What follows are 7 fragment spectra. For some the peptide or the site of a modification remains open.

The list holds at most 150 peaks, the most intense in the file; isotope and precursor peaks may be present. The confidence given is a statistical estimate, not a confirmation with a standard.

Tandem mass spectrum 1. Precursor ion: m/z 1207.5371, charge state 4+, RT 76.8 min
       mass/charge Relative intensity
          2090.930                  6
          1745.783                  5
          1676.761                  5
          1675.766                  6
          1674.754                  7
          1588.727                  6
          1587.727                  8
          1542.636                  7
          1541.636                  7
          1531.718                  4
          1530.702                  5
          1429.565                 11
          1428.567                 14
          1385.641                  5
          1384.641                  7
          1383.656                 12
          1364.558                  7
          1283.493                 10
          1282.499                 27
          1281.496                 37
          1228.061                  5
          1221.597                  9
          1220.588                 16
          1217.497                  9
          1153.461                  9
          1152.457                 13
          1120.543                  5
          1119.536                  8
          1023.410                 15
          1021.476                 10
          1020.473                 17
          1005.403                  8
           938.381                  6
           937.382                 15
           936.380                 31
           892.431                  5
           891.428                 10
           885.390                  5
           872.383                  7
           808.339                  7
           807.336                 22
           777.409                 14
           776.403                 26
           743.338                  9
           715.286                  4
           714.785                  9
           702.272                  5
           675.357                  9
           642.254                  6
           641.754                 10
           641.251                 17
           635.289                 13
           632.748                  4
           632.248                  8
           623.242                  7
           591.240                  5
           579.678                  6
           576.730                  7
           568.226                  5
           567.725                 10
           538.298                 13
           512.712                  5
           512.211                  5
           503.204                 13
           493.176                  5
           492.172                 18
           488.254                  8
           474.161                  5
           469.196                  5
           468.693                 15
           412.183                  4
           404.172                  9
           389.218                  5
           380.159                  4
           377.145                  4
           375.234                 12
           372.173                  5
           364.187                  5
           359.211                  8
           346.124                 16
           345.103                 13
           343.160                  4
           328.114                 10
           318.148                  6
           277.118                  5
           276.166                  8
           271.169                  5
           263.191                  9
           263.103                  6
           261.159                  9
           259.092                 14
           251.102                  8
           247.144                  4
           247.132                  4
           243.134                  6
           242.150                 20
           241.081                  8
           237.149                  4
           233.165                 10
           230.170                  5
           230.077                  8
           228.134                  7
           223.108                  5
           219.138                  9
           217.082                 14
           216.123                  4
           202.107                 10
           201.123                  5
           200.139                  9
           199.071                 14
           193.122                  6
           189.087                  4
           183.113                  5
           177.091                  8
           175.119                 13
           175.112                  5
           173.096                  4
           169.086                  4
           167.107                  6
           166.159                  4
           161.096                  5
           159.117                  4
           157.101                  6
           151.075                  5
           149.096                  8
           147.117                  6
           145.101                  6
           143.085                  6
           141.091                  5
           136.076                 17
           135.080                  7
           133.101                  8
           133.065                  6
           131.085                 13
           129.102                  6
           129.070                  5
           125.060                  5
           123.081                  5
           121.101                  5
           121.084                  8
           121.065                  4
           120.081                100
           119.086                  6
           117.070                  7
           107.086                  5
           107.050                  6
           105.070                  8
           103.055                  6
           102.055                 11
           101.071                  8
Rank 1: (+229.16)-EEM(+15.99)GDESEEFLQVFDNDISYIEGGTASGFYTVEDTHYVTR selected as M+2
Est. probability: 0.75
Also possible: (+229.16)-EEM(+15.99)GDESEEFLQVFDN(+0.98)DISYIEGGTASGFYTVEDTHYVTR selected as M+1 (prob. 0.20)
Either deamidation, or the instrument picked a heavier isotope.
Peak assignments under the best match: y1 at 175.119, y2 at 276.166, y3 at 375.234, y4 at 538.298, y5 at 675.357, y6 at 776.403, y7 at 891.428, y8 at 1020.473, y9 at 1119.536, y10 at 1220.588, y11 at 1383.656, y13 at 1587.727, b1 at 359.211, b2 at 488.254, b3 at 635.289, b5 at 807.336, b6 at 936.380, b7 at 1023.410, b8 at 1152.457, b9 at 1281.496, b10 at 1428.567, b11 at 1541.636, b5-64 at 743.338, b6-64 at 872.383, b7-18 at 1005.403, b9-64 at 1217.497, b10-64 at 1364.558, int IS-18 at 183.113, int ES-28 at 189.087, int ES-18 at 199.071, int QV-28 at 200.139, int IS at 201.123, int ES at 217.082, int SY-28 at 223.108, int QV at 228.134, int DN at 230.077, int FL-28 at 233.165, int EE-18 at 241.081, int LQ at 242.150, int IE at 243.134, int VF at 247.144, int SY at 251.102, int EE at 259.092, int FL at 261.159, int FD at 263.103, int EF at 277.118, int ESE-18 at 328.114, int NDI at 343.160, int DND at 345.103, int ESE at 346.124, int ISY at 364.187, int FDN at 377.145, int FLQ at 389.218, int FYT at 412.183, int FDND at 492.172, immonium Q at 101.071, immonium E at 102.055, immonium F at 120.081, immonium Y at 136.076, tag ion at 230.170, immonium F 13C at 121.084, int FDND 13C at 493.176, y6 13C at 777.409, b5 13C at 808.339, y7 13C at 892.431, b6 13C at 937.382, b6 13C2 at 938.381, y8 13C at 1021.476, y9 13C at 1120.543, b8 13C at 1153.461, y10 13C at 1221.597, b9 13C at 1282.499, b9 13C2 at 1283.493, b10 13C at 1429.565, b11 13C at 1542.636, y13 13C at 1588.727

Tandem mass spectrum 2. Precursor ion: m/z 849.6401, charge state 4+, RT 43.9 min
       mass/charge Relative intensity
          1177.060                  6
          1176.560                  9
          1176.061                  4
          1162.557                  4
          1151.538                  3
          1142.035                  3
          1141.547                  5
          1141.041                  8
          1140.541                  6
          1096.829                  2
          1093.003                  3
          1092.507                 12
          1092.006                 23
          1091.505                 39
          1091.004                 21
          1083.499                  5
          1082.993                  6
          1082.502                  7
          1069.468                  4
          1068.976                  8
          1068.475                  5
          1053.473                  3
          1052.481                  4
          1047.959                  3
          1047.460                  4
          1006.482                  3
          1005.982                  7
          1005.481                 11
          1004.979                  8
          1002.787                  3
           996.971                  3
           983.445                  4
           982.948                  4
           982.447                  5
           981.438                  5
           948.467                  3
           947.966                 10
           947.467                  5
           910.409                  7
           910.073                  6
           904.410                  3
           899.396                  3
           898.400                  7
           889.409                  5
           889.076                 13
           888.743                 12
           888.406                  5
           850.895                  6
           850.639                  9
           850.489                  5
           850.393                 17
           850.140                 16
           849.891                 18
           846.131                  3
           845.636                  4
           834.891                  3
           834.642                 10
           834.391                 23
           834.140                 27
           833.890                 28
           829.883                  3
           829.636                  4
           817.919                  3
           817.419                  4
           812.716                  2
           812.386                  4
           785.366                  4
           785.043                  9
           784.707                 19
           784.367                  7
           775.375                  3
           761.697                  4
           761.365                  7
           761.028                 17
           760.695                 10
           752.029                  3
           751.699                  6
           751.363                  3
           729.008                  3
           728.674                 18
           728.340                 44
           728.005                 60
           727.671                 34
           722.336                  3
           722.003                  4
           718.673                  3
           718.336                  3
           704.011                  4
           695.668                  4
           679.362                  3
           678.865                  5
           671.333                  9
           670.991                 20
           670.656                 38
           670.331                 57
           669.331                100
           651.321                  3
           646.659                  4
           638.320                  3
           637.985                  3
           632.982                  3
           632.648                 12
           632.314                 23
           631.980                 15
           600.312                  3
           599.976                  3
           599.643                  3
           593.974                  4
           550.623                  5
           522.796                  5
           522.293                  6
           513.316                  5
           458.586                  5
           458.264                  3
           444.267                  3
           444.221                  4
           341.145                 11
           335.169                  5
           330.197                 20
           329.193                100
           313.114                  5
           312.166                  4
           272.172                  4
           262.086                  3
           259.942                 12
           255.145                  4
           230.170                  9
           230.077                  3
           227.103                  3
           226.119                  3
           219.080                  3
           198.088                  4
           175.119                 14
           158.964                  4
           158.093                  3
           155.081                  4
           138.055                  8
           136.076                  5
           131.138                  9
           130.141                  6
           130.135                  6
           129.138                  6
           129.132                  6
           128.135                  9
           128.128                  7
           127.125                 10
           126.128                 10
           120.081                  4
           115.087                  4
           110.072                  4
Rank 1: (+229.16)-SGR(+28.03)GGSGVQSSRFEEDDGDVAM(+15.99)NDPQDGPR
Est. probability: 0.80
Peak assignments: y1 at 175.119, y2 at 272.172, y3 at 329.193, y4 at 444.221, y6 at 669.331, y6^2 at 335.169, y8 at 898.400, b8^2 at 458.264, b9^2 at 522.293, b12^3 at 458.586, b14^3 at 550.623, b16^2 at 947.467, b16^3 at 631.980, b17^2 at 1004.979, b19^2 at 1091.004, b19^3 at 727.671, b20^2 at 1140.541, b20^3 at 760.695, b21^2 at 1176.061, y1-17 at 158.093, y2-17 at 255.145, y3-17 at 312.166, y6-18 at 651.321, y9-64 at 981.438, y10-64 at 1052.481, y11-64 at 1151.538, b12-17^2 at 678.865, int GP at 155.081, int AM(+15.99) at 219.080, int PQ at 226.119, int ND at 230.077, int M(+15.99)N at 262.086, int DPQ at 341.145, immonium F at 120.081, tag ion at 230.170, reporter at 126.128, reporter at 127.125, reporter at 128.128, reporter at 128.135, reporter at 129.132, reporter at 129.138, reporter at 130.135, reporter at 130.141, reporter at 131.138, y3 13C at 330.197, b9^2 13C at 522.796, b16^3 13C at 632.314, b16^3 13C2 at 632.648, b16^3 13C3 at 632.982, y6 13C at 670.331, y6 13C2 at 671.333, b12-17^2 13C at 679.362, b19^3 13C at 728.005, b19^3 13C2 at 728.340, b19^3 13C3 at 728.674, b20^3 13C at 761.028, b20^3 13C2 at 761.365, b20^3 13C3 at 761.697, y8 13C at 899.396, b16^2 13C at 947.966, b16^2 13C2 at 948.467, y9-64 13C at 982.447, y9-64 13C2 at 983.445, b17^2 13C at 1005.481, b17^2 13C2 at 1005.982, b17^2 13C3 at 1006.482, b19^2 13C at 1091.505, b19^2 13C2 at 1092.006, b19^2 13C3 at 1092.507, b20^2 13C at 1141.041, b20^2 13C2 at 1141.547, b21^2 13C at 1176.560, b21^2 13C2 at 1177.060

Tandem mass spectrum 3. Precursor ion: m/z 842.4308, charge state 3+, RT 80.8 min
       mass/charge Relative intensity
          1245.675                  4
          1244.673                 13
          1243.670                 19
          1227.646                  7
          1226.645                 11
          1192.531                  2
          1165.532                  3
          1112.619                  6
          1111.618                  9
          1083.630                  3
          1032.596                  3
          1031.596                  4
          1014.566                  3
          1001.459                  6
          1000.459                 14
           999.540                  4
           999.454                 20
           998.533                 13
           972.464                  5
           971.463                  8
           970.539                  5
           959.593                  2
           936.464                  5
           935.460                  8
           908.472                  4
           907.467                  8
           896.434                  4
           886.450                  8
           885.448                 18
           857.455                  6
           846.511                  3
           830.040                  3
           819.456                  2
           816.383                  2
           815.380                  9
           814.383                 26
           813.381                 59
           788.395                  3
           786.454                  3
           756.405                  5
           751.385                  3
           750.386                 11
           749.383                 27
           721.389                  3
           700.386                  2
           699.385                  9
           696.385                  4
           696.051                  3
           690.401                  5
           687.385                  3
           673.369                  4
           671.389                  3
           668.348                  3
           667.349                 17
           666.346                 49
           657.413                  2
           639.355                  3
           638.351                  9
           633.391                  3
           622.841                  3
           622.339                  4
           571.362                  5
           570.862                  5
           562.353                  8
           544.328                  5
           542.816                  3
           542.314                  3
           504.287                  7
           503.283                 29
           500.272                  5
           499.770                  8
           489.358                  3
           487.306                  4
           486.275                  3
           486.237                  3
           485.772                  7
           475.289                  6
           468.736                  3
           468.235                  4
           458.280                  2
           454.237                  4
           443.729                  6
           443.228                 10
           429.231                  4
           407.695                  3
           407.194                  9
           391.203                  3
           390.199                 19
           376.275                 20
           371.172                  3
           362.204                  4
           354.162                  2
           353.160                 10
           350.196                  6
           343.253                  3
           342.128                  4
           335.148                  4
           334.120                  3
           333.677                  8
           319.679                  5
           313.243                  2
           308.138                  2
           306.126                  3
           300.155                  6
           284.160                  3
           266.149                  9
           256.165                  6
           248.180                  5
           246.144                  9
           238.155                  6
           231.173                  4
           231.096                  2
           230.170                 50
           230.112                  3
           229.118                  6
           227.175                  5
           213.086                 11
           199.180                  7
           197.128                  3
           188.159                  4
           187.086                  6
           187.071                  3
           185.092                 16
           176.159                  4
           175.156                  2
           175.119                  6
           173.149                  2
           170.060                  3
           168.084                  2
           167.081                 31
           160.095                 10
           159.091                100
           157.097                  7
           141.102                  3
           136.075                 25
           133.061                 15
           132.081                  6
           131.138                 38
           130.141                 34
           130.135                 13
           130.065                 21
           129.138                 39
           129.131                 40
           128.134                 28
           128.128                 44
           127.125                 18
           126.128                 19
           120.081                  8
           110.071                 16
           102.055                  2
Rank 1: (+229.16)-C(+57.02)LYM(+15.99)WPSVPDEK(+229.16)GELLN
Est. probability: 0.99
Peak assignments: y1 at 133.061, y2 at 246.144, y7 at 1031.596, y9 at 1243.670, y9^2 at 622.339, b1 at 390.199, b2 at 503.283, b3 at 666.346, b4 at 813.381, b5 at 999.454, y2-17 at 229.118, y7-17 at 1014.566, y9-17 at 1226.645, b4-64 at 749.383, b5-64 at 935.460, b7-18 at 1165.532, a1 at 362.204, a2 at 475.289, a3 at 638.351, a5 at 971.463, int PS-28 at 157.097, int PS-18 at 167.081, int PS at 185.092, int GE at 187.071, int VP at 197.128, int LL-28 at 199.180, int PD at 213.086, int LL at 227.175, int PSV-18 at 266.149, int PSV at 284.160, int GEL at 300.155, int M(+15.99)W-28 at 306.126, int M(+15.99)W at 334.120, int PDE at 342.128, int WPS-18 at 353.160, int WPS at 371.172, int EK(+229.16) at 487.306, int EK(+229.16)G at 544.328, int K(+229.16)GEL at 657.413, int EK(+229.16)GE at 673.369, int PDEK(+229.16) at 699.385, int PDEK(+229.16)G at 756.405, int PDEK(+229.16)GE at 885.448, immonium E at 102.055, immonium Y at 136.075, immonium W at 159.091, tag ion at 230.170, reporter at 126.128, reporter at 127.125, reporter at 128.128, reporter at 128.134, reporter at 129.131, reporter at 129.138, reporter at 130.135, reporter at 130.141, reporter at 131.138, immonium W 13C at 160.095, int PS-18 13C at 168.084, tag ion 13C at 231.173, int WPS-18 13C at 354.162, b1 13C at 391.203, b2 13C at 504.287, y9^2 13C at 622.841, a3 13C at 639.355, b3 13C at 667.349, b3 13C2 at 668.348, int PDEK(+229.16) 13C at 700.386, b4-64 13C at 750.386, b4-64 13C2 at 751.385, b4 13C at 814.383, b4 13C2 at 815.380, b4 13C3 at 816.383, int PDEK(+229.16)GE 13C at 886.450, b5-64 13C at 936.464, a5 13C at 972.464, b5 13C at 1000.459, b5 13C2 at 1001.459, y7 13C at 1032.596, y9-17 13C at 1227.646, y9 13C at 1244.673, y9 13C2 at 1245.675

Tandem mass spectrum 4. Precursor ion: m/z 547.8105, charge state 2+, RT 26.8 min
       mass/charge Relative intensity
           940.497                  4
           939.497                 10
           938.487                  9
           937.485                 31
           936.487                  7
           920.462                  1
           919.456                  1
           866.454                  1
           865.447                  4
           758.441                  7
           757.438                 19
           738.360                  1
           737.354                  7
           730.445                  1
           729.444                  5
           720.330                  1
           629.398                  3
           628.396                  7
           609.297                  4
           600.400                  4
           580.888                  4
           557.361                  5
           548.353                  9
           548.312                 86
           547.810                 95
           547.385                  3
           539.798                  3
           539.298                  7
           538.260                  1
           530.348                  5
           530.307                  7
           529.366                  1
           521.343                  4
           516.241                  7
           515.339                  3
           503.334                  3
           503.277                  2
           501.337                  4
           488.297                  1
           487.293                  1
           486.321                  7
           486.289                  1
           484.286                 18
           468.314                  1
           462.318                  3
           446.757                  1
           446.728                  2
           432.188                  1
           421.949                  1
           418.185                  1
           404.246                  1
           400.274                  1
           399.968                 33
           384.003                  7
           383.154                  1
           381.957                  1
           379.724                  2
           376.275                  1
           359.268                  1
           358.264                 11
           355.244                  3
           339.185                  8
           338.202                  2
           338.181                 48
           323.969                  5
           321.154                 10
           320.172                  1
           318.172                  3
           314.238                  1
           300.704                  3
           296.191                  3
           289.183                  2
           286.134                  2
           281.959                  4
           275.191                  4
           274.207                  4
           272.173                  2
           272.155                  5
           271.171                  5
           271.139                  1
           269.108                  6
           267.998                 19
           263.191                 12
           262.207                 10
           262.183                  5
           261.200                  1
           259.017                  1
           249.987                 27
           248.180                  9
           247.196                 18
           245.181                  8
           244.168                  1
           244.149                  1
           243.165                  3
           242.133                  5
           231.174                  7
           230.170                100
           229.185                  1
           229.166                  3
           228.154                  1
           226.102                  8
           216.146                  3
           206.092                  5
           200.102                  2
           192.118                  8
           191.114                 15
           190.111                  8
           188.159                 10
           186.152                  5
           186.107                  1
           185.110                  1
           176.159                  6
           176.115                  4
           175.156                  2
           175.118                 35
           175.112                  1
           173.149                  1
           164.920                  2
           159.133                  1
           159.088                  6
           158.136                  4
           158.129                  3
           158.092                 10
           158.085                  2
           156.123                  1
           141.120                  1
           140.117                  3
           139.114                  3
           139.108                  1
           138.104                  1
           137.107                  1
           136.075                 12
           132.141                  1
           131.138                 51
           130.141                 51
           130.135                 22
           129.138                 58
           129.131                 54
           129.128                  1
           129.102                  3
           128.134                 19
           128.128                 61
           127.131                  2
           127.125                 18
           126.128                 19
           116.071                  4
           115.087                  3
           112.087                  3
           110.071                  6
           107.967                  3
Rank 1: K(+229.16)QAAEYR
Est. probability: 0.45
Also possible: (+229.16)-KQAAEYR (prob. 0.35)
Same sequence; the site is what is uncertain.
Peak assignments under the best match: y1 at 175.118, y2 at 338.181, y4 at 538.260, y5 at 609.297, y6 at 737.354, b2 at 486.321, b3 at 557.361, b4 at 628.396, b5 at 757.438, y1-17 at 158.092, y2-18 at 320.172, y2-17 at 321.154, y6-17 at 720.330, b2-18 at 468.314, a3 at 529.366, a4 at 600.400, a5 at 729.444, parent-17^2 at 539.298, parent^2 at 547.810, int QAA at 271.139, immonium R-17 at 112.087, immonium Y at 136.075, tag ion at 230.170, reporter at 126.128, reporter at 127.125, reporter at 127.131, reporter at 128.128, reporter at 128.134, reporter at 129.128, reporter at 129.131, reporter at 129.138, reporter at 130.135, reporter at 130.141, reporter at 131.138, reporter 13C at 132.141, tag ion 13C at 231.174, y2 13C at 339.185, parent-17^2 13C at 539.798, parent^2 13C at 548.312, b4 13C at 629.398, a5 13C at 730.445, y6 13C at 738.360, b5 13C at 758.441

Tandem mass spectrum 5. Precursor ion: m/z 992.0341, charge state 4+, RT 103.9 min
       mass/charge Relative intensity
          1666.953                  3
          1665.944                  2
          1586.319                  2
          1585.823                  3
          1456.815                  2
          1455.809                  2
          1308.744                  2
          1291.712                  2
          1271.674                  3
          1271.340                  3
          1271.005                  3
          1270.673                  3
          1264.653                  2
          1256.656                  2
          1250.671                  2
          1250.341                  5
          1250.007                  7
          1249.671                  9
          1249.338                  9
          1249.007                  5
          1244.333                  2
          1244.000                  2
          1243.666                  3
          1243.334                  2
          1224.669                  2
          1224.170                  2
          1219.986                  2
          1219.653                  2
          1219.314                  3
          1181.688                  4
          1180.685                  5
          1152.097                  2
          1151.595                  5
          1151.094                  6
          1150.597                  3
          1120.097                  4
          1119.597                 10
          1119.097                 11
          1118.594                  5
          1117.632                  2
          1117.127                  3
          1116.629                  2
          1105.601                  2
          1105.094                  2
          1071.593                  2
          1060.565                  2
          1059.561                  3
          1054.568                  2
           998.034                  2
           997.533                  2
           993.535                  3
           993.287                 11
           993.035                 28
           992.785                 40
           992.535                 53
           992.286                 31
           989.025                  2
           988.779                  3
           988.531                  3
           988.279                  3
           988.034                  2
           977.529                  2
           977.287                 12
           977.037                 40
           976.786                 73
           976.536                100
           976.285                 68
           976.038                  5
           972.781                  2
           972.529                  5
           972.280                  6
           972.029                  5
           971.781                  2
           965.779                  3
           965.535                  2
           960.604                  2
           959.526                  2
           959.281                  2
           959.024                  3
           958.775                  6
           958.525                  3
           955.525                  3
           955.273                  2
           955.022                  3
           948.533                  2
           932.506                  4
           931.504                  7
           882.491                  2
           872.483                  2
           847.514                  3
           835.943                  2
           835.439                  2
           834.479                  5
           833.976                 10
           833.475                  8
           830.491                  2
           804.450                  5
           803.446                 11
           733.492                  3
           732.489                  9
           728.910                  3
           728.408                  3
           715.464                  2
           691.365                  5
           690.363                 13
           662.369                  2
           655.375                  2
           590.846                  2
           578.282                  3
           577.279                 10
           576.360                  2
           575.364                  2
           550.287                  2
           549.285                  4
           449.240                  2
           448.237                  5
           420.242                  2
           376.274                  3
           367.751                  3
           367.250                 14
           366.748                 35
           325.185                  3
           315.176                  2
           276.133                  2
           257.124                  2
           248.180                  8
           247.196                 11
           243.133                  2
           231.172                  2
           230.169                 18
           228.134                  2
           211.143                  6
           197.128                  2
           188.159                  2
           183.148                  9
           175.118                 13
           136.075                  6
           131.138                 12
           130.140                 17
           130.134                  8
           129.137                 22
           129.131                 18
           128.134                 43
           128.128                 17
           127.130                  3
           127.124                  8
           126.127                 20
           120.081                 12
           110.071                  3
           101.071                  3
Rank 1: (+229.16)-W(+31.99)ELLQQM(+15.99)NVGTRPINLEPIFQGYIDSLK(+229.16)R
Est. probability: 0.90
Peak assignments: y1 at 175.118, y4 at 732.489, y4^2 at 366.748, y5 at 847.514, y6 at 960.604, y8 at 1180.685, y8^2 at 590.846, y9 at 1308.744, y10 at 1455.809, y10^2 at 728.408, y12 at 1665.944, y12^2 at 833.475, y17^2 at 1116.629, b1 at 448.237, b2 at 577.279, b3 at 690.363, b4 at 803.446, b5 at 931.504, b6 at 1059.561, b17^2 at 1150.597, y4-17 at 715.464, y5-17 at 830.491, y9-17 at 1291.712, a1 at 420.242, a2 at 549.285, a3 at 662.369, parent-64^4 at 976.038, int GTR at 315.176, int PIN at 325.185, immonium Q at 101.071, immonium F at 120.081, immonium Y at 136.075, tag ion at 230.169, reporter at 126.127, reporter at 127.124, reporter at 127.130, reporter at 128.128, reporter at 128.134, reporter at 129.131, reporter at 129.137, reporter at 130.134, reporter at 130.140, reporter at 131.138, tag ion 13C at 231.172, y4^2 13C at 367.250, y4^2 13C2 at 367.751, b1 13C at 449.240, a2 13C at 550.287, b2 13C at 578.282, b3 13C at 691.365, y10^2 13C at 728.910, y4 13C at 733.492, b4 13C at 804.450, y12^2 13C at 833.976, y12^2 13C2 at 834.479, b5 13C at 932.506, b6 13C at 1060.565, y17^2 13C at 1117.127, y17^2 13C2 at 1117.632, b17^2 13C at 1151.094, b17^2 13C2 at 1151.595, b17^2 13C3 at 1152.097, y8 13C at 1181.688, y10 13C at 1456.815, y12 13C at 1666.953

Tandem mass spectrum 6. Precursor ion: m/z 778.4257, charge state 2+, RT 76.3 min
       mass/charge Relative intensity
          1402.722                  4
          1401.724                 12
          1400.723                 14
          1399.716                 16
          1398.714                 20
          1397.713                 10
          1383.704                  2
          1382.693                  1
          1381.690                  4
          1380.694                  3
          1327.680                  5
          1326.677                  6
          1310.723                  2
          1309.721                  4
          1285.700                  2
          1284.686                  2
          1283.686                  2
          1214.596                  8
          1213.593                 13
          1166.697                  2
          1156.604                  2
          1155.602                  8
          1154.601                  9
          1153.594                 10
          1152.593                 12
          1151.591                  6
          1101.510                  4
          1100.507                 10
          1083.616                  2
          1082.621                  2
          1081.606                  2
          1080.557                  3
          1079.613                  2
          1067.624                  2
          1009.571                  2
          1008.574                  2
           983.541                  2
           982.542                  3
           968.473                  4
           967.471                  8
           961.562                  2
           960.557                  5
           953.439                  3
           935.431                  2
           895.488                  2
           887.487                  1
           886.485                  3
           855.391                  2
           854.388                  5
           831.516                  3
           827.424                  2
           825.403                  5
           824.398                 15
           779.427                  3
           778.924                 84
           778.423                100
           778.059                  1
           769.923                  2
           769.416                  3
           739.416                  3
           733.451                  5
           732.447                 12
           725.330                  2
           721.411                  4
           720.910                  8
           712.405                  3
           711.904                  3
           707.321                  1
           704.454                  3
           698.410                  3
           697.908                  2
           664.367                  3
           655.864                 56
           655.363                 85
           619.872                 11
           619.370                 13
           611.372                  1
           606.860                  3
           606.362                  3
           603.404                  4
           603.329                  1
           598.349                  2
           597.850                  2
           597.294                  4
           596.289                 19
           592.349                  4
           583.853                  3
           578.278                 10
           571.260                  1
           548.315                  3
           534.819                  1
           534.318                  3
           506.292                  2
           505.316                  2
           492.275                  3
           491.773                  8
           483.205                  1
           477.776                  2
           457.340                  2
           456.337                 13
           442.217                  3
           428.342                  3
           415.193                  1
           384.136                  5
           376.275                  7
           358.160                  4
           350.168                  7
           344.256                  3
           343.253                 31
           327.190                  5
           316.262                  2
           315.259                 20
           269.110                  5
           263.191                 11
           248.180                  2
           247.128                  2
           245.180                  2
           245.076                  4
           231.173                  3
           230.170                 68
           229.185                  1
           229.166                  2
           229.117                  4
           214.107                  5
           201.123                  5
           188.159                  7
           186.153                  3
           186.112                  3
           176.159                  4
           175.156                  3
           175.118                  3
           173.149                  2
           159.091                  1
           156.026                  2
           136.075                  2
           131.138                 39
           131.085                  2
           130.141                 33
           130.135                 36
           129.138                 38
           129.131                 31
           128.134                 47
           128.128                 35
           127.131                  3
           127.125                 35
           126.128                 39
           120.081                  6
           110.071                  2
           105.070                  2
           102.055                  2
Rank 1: (+229.16)-LIFEVELVDID with a sodium ion in place of a proton (+21.982 Da) (unlocalised)
Est. probability: 0.90
Peak assignments: y1 at 156.026, y2 at 269.110, y3 at 384.136, y4 at 483.205, y5 at 596.289, y6 at 725.330, y7 at 824.398, y8 at 953.439, y9 at 1100.507, y10 at 1213.593, b1 at 343.253, b2 at 456.337, b3 at 603.404, b4 at 732.447, b5 at 831.516, b6 at 960.557, y5-18 at 578.278, y6-18 at 707.321, y8-18 at 935.431, a1 at 315.259, a2 at 428.342, a4 at 704.454, parent-18^2 at 769.416, parent^2 at 778.423, int EVE at 358.160, immonium E at 102.055, immonium F at 120.081, tag ion at 230.170, reporter at 126.128, reporter at 127.125, reporter at 127.131, reporter at 128.128, reporter at 128.134, reporter at 129.131, reporter at 129.138, reporter at 130.135, reporter at 130.141, reporter at 131.138, tag ion 13C at 231.173, a1 13C at 316.262, b1 13C at 344.256, b2 13C at 457.340, y5 13C at 597.294, b4 13C at 733.451, parent-18^2 13C at 769.923, parent^2 13C at 778.924, parent^2 13C2 at 779.427, y7 13C at 825.403, b6 13C at 961.562, y9 13C at 1101.510, y10 13C at 1214.596

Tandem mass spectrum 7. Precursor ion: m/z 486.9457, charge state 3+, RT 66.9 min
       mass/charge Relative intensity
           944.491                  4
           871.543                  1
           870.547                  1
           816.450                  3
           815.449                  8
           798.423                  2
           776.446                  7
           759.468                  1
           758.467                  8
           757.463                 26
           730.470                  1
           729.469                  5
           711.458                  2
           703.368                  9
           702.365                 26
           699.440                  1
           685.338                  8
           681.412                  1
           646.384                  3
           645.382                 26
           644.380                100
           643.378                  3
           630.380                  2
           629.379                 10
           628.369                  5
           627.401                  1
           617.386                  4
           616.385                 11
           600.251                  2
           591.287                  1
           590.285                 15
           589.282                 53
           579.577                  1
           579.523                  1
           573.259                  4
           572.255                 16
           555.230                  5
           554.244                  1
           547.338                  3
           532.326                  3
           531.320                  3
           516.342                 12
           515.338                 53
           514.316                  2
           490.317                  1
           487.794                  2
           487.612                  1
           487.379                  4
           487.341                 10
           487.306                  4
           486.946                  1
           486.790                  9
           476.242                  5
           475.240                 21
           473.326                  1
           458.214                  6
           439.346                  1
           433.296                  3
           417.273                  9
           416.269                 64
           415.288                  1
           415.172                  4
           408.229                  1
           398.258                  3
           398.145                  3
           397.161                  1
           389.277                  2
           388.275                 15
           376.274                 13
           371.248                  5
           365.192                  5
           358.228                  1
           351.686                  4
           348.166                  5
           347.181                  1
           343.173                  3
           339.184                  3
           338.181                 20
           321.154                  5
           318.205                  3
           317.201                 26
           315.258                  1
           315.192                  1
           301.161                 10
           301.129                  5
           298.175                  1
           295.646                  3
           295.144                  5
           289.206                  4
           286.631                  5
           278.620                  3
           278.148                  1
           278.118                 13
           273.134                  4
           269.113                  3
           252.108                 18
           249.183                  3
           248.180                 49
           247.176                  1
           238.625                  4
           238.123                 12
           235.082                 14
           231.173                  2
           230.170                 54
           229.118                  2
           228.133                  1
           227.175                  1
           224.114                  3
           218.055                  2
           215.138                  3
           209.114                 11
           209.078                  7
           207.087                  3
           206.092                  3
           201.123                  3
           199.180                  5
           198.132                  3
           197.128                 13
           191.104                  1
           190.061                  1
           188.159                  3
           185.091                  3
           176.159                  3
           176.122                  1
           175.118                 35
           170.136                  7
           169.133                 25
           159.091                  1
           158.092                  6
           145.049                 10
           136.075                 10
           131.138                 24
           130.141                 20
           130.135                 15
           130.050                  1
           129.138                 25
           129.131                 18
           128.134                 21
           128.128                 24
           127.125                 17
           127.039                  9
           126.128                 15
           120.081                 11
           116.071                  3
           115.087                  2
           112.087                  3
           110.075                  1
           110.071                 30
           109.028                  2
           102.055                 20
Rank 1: (+229.16)-SVVELINHYR
Est. probability: 0.99
Peak assignments: y1 at 175.118, y2 at 338.181, y3 at 475.240, y3^2 at 238.123, y4 at 589.282, y4^2 at 295.144, y5 at 702.365, y5^2 at 351.686, y6 at 815.449, y6^2 at 408.229, y7 at 944.491, b1 at 317.201, b2 at 416.269, b3 at 515.338, b4 at 644.380, b5 at 757.463, b6 at 870.547, y1-17 at 158.092, y2-17 at 321.154, y3-17 at 458.214, y4-17 at 572.255, y4-17^2 at 286.631, y5-17 at 685.338, y5-17^2 at 343.173, y6-17 at 798.423, b2-18 at 398.258, a1 at 289.206, a2 at 388.275, a4 at 616.385, a5 at 729.469, parent^3 at 486.946, int LI-28 at 199.180, int VE-28 at 201.123, int NH-28 at 224.114, int LI at 227.175, int IN at 228.133, int VE at 229.118, int NH at 252.108, int HY-28 at 273.134, int HY at 301.129, int INH at 365.192, int NHY at 415.172, immonium E at 102.055, immonium H at 110.071, immonium R-17 at 112.087, immonium Y at 136.075, tag ion at 230.170, reporter at 126.128, reporter at 127.125, reporter at 128.128, reporter at 128.134, reporter at 129.131, reporter at 129.138, reporter at 130.135, reporter at 130.141, reporter at 131.138, y1 13C at 176.122, tag ion 13C at 231.173, y3^2 13C at 238.625, y4^2 13C at 295.646, b1 13C at 318.205, y2 13C at 339.184, a2 13C at 389.277, b2 13C at 417.273, y3 13C at 476.242, b3 13C at 516.342, y4-17 13C at 573.259, y4 13C at 590.285, y4 13C2 at 591.287, a4 13C at 617.386, b4 13C at 645.382, b4 13C2 at 646.384, y5 13C at 703.368, a5 13C at 730.470, b5 13C at 758.467, b5 13C2 at 759.468, y6 13C at 816.450, b6 13C at 871.543

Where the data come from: The sample is from Mus musculus. Digestion: trypsin. Spectra were acquired by HCD fragmentation; the instrument was Q Exactive Plus.